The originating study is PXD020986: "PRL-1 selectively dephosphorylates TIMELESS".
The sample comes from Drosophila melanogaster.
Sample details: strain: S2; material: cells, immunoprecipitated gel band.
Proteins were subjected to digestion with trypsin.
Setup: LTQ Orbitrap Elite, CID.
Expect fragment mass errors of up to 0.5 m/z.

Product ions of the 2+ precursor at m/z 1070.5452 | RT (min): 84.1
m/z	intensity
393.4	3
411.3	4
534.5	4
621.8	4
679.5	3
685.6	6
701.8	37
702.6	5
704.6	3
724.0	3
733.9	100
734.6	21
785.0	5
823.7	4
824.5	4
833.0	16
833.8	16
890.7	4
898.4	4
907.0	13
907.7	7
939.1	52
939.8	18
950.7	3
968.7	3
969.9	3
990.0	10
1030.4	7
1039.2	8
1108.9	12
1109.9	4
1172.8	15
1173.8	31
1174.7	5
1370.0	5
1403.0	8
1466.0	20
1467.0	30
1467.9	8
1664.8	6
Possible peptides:
1. YTPDPTPPVPNWLQLVM[Oxidation]R 0.60
Measured neutral mass: 2139.076 Da
Assignments: 1466.0 y(12), 1172.8 y(9), 823.7 y(14)-18^2, 534.5 y(4)